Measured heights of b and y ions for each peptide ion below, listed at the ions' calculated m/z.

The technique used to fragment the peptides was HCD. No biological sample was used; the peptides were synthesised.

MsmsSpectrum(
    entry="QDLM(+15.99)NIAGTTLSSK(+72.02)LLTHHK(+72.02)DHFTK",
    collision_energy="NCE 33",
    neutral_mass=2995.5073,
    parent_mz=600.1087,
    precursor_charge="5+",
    mzs=[1448.765,1335.680,1222.596,1121.549,1069.566,1019.042,984.490,968.518,911.976,868.460,847.431,824.944,732.387,731.339,724.886,679.697,668.344,647.315,646.014,618.255,611.802,608.320,579.309,532.288,504.212,395.229,357.177,248.160,244.093,147.113],
    intensities=[0.030,0.049,0.074,0.070,0.040,0.181,0.108,0.325,1.000,0.289,0.079,0.126,0.035,0.088,0.156,0.050,0.144,0.049,0.039,0.489,0.130,0.096,0.041,0.160,0.210,0.076,0.143,0.067,0.057,0.188],
    ann=["y11","y10","y9","y8","y17 2+","y16 2+","y7","y15 2+","y14 2+","y13 2+","y6","y12 2+","y18 3+","b6","y11 2+","y16 3+","y10 2+","y5","y15 3+","b5","y9 2+","y14 3+","y13 3+","y4","b4","y3","b3","y2","b2","y1"]
)

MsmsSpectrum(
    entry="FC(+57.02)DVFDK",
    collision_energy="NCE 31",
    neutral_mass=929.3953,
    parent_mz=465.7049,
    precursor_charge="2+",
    mzs=[783.334,623.304,522.202,508.277,423.133,409.208,392.171,312.155,308.106,262.140,147.113],
    intensities=[0.998,1.000,0.109,0.262,0.247,0.672,0.053,0.082,0.165,0.637,0.661],
    ann=["y6","y5","b4","y4","b3","y3","y6 2+","y5 2+","b2","y2","y1"]
)

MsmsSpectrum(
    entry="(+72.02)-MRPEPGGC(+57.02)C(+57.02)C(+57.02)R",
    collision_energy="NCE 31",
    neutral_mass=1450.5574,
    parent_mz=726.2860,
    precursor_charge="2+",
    mzs=[995.349,797.361,740.340,683.318,586.265,457.223,399.184,360.170,342.163,204.069,175.119],
    intensities=[0.012,0.070,0.074,0.080,0.840,0.039,0.037,1.000,0.044,0.220,0.411],
    ann=["y8","b7","b6","b5","b4","b3","b7 2+","b2","b5 2+","b1","y1"]
)

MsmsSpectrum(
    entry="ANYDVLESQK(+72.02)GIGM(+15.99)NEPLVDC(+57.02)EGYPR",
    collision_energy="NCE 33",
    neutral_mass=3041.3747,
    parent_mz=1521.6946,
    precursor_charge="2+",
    mzs=[676.330,563.246,492.257,464.178,435.235,272.172,186.087,175.119],
    intensities=[0.202,0.388,0.608,0.346,0.416,1.000,0.287,0.238],
    ann=["b6","b5","y4","b4","y3","y2","b2","y1"]
)

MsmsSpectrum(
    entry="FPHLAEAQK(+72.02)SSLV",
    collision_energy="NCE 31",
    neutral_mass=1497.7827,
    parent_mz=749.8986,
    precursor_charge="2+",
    mzs=[1268.627,1254.669,1181.595,1094.563,933.489,894.447,766.388,695.351,634.817,605.350,591.301,566.309,559.309,547.785,495.271,382.187,318.202,245.128,231.170,118.086],
    intensities=[0.174,0.016,0.132,0.403,0.049,0.804,0.289,0.358,0.088,0.092,0.249,0.228,0.020,1.000,0.190,0.081,0.007,0.030,0.427,0.043],
    ann=["b11","y11","b10","b9","y8","b8","b7","b6","b11 2+","y5","b10 2+","b5","y10 2+","b9 2+","b4","b3","y3","b2","y2","y1"]
)

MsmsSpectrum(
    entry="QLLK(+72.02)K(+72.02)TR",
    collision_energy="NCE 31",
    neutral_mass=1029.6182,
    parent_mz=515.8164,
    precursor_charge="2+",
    mzs=[902.567,856.514,789.483,676.399,555.350,476.283,451.787,395.245,355.234,338.703,276.167,242.150,175.119],
    intensities=[0.068,0.006,0.898,1.000,0.025,0.940,0.046,0.395,0.155,0.169,0.584,0.158,0.248],
    ann=["y6","b6","y5","y4","b4","y3","y6 2+","y5 2+","b3","y4 2+","y2","b2","y1"]
)

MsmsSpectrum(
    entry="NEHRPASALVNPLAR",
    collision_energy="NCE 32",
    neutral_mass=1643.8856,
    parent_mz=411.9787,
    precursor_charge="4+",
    mzs=[1075.564,976.496,863.412,792.375,782.488,705.343,669.404,643.834,595.307,570.336,538.286,537.253,488.752,456.293,432.210,427.266,396.691,381.152,359.240,326.170,285.672,246.156,244.093,228.650,175.119],
    intensities=[0.010,0.238,0.389,0.010,0.014,0.004,0.009,0.009,0.267,0.120,0.200,0.022,0.925,1.000,0.917,0.013,0.135,0.004,0.308,0.015,0.022,0.411,0.106,0.531,0.323],
    ann=["b10","b9","b8","b7","y7","b6","y6","b12 2+","b11 2+","y5","b10 2+","b4","b9 2+","y4","b8 2+","y8 2+","b7 2+","b3","y3","b9 3+","y5 2+","y2","b2","y4 2+","y1"]
)

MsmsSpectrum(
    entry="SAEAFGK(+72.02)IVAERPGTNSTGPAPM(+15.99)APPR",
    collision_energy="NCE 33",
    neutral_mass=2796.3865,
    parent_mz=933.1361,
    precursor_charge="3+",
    mzs=[1466.706,1331.695,1320.166,1255.645,1220.126,1146.592,1118.081,1018.023,1010.509,975.515,961.481,911.947,909.461,876.446,876.428,852.440,811.907,763.362,733.856,684.350,563.246,506.225,440.262,369.224,359.156,342.679,288.119,175.119,159.076],
    intensities=[0.113,0.103,0.044,0.184,0.426,0.948,0.249,0.849,0.095,0.035,1.000,0.664,0.099,0.257,0.257,0.093,0.238,0.130,0.050,0.166,0.046,0.178,0.084,0.229,0.402,0.091,0.642,0.100,0.578],
    ann=["y15","b12","y25 2+","y24 2+","y23 2+","y22 2+","y21 2+","y20 2+","y10","b9","y19 2+","y18 2+","y9","b8","y17 2+","y8","y16 2+","b7","y15 2+","y6","b6","b5","y4","y3","b4","y6 2+","b3","y1","b2"]
)

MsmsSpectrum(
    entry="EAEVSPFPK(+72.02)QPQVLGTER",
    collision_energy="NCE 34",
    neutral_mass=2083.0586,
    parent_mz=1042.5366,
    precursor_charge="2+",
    mzs=[1655.875,1568.843,1324.722,1027.553,899.495,674.383,662.865,575.315,462.231,429.198,330.130,201.087,175.119],
    intensities=[0.207,0.592,1.000,0.158,0.742,0.080,0.337,0.151,0.161,0.071,0.291,0.211,0.310],
    ann=["y14","y13","y11","y9","y8","y6","y11 2+","y5","y4","b4","b3","b2","y1"]
)

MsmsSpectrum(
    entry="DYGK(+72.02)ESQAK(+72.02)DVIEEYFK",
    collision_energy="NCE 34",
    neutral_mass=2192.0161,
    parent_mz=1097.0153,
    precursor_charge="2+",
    mzs=[1657.796,1528.753,1441.721,1313.662,1242.625,1151.521,1042.509,1039.502,951.405,927.482,880.368,828.414,752.310,715.330,665.278,586.287,536.235,457.245,336.119,294.181,279.098,147.113],
    intensities=[0.317,0.629,0.195,0.817,0.616,0.094,0.739,0.048,0.137,0.422,0.046,0.791,0.083,1.000,0.270,0.704,0.408,0.684,0.167,0.741,0.653,0.364],
    ann=["y13","y12","y11","y10","y9","b9","y8","y16 2+","b8","y7","b7","y6","b6","y5","b5","y4","b4","y3","b3","y2","b2","y1"]
)

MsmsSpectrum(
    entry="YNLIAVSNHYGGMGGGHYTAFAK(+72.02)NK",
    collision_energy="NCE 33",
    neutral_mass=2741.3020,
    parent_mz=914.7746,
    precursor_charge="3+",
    mzs=[1730.796,1567.732,1322.649,1176.563,1120.021,1084.503,1034.968,1014.525,991.452,934.431,865.901,851.462,750.414,679.377,575.319,532.309,504.282,461.272,391.198,278.114,261.156,147.113],
    intensities=[0.076,0.110,0.067,0.081,0.195,0.052,0.058,0.090,0.049,0.086,0.057,0.116,0.109,0.088,0.052,0.118,0.040,0.151,0.521,1.000,0.138,0.051],
    ann=["y16","y15","y12","y22 2+","y21 2+","y20 2+","y19 2+","y8","y18 2+","y17 2+","y16 2+","y7","y6","y5","b5","y4","b4","y3","b3","b2","y2","y1"]
)